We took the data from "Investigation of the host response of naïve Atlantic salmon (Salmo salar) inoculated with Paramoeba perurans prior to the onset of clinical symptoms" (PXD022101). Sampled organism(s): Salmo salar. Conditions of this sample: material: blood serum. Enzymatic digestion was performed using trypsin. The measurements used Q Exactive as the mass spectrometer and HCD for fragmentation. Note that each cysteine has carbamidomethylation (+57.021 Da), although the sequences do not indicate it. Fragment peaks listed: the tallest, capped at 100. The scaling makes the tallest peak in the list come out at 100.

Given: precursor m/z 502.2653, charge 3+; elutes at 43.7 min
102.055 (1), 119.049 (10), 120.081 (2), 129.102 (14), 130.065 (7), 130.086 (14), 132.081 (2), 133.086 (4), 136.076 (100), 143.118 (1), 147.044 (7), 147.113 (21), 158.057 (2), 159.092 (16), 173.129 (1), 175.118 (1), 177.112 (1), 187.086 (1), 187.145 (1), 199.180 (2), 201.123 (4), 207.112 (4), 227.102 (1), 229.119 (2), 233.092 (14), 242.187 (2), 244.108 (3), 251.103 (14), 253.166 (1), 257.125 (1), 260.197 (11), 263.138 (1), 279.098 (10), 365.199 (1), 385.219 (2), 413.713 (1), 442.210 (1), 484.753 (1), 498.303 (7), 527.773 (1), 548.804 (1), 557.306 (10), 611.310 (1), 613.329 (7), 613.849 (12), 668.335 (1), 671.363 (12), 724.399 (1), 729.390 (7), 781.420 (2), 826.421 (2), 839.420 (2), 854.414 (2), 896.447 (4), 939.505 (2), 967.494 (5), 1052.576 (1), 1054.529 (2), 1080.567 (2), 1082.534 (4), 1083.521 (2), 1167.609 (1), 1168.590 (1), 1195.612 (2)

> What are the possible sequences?
YDILRDPEGWLK
Certainty: secure

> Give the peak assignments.
147.113 (y1), 260.197 (y2), 729.390 (y6), 365.199 (y6 2+), 557.306 (y9 2+), 613.849 (y10 2+), 671.363 (y11 2+), 279.098 (b2), 129.102 (y1-H2O), 130.086 (y1-NH3), 242.187 (y2-H2O), 413.713 (y7-H2O 2+), 251.103 (a2), 201.123 (internal DI-CO), 227.102 (internal PE), 229.119 (internal DI), 244.108 (internal GW), 385.219 (internal LRD), 498.303 (internal DILR), 102.055 (Imm-E), 136.076 (Imm-Y), 159.092 (Imm-W)

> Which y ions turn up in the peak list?
y1, y2, y6, y9, y10 and y11.

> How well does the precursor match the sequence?
The expected m/z is 502.2647, making the error +1.3 ppm.

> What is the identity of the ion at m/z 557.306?
Peak m/z 557.306 -> y9 2+: the last 9 residues (LRDPEGWLK), charge 2+.